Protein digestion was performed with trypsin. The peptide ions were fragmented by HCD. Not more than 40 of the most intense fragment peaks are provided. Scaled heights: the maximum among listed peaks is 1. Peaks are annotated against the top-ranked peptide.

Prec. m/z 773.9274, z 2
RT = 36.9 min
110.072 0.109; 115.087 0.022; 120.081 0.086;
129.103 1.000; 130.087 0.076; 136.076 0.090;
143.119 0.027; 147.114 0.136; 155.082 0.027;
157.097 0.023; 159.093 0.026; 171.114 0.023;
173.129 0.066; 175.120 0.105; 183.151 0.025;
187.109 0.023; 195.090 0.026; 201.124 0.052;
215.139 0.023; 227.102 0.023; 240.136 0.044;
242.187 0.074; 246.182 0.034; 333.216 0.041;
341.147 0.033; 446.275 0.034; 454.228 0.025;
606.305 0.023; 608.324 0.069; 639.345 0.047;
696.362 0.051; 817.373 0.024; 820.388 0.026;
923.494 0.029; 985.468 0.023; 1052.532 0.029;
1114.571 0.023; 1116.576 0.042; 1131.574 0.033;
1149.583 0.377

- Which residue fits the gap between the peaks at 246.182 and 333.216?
  The residue matching the gap of 87.034 is serine (S), residue mass 87.032.

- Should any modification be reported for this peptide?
  No reportable modification.

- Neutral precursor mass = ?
  1545.840 Da = 2 × (m/z − 1.00728).

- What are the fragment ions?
  120.08 [Imm-F], 129.10 [a2], 130.09 [y1-NH3], 143.12 [internal-GL-CO], 147.11 [y1], 157.10 [b2], 171.11 [internal-GL], 173.13 [internal-LS-CO], 187.11 [internal-SV], 201.12 [internal-LS], 227.10 [internal-PE], 242.19 [a3], 246.18 [y2], 333.22 [y3], 341.15 [internal-PEN], 639.35 [y11++], 696.36 [y6], 923.49 [y8], 1052.53 [y9], 1131.57 [y10-H2O], 1149.58 [y10]

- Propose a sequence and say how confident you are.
  #1 VGLKPENLSFESVK (99%)

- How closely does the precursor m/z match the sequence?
  The mass error is 0.0 ppm, as the calculated m/z is 773.9274.

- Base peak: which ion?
  The peak at m/z 129.103 comes from a2, that is, the first 2 residues (VG), charge 1+, minus CO.

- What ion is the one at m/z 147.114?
  You are looking at y1 at m/z 147.114, which corresponds to the last residue (K), charge 1+.